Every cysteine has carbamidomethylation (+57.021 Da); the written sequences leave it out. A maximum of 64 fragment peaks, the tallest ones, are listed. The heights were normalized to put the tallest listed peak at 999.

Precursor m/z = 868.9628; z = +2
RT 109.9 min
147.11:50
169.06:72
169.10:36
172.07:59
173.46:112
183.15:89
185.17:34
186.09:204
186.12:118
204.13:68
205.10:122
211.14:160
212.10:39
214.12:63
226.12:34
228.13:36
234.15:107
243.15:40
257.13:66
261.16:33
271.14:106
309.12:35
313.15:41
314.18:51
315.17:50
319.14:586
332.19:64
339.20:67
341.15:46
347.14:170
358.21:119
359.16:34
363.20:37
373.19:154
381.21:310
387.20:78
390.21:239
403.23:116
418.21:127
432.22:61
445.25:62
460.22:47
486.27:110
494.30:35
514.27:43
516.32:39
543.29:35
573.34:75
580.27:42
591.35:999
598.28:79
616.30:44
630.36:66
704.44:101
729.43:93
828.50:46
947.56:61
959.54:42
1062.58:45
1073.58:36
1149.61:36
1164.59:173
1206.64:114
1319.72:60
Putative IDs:
1) FGNVLGSN(+0.98)GSVIPIFSK - 99%
Mods: deamidation on N8
Chemical formula: C80H125N19O24
Theoretical neutral mass: 1735.9145 Da
Intensity explained: 61%
Backbone bonds with an ion: 13 of 16
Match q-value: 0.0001
Protein: Polysaccharide biosynthesis protein (cap5D, D5RFH5)
Position in protein: 443-459
Protein's organism: Fusobacterium nucleatum
Neutral mass: 1735.911 Da
Fragment assignments: y1 (147.11) | internal-GN (172.07) | internal-IP-CO (183.15) | internal-NV-CO (186.12) | b2 (205.10) | internal-IP (211.14) | internal-NV (214.12) | y2 (234.15) | internal-IF (261.16) | internal-GNV (271.14) | b3 (319.14) | internal-PIF (358.21) | internal-N(+0.98)GSV (359.16) | y3-H2O (363.20) | y3 (381.21) | a4 (390.21) | b4 (418.21) | internal-PIFS (445.25) | y4 (494.30) | b5-NH3 (514.27) | y5-H2O (573.34) | y5 (591.35) | y6 (704.44) | y9 (947.56) | y10 (1062.58) | y11 (1149.61) | y12 (1206.64) | y13 (1319.72)

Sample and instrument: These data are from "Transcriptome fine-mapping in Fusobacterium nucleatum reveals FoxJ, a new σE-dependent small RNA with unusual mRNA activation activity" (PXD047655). In terms of species, the sample is from Fusobacterium nucleatum subsp. nucleatum ATCC 23726. Sample details: strain: ATCC 23726; material: cells; genome: NZ_CP028109.1. Protease: trypsin. These are HCD spectra acquired on Orbitrap Fusion.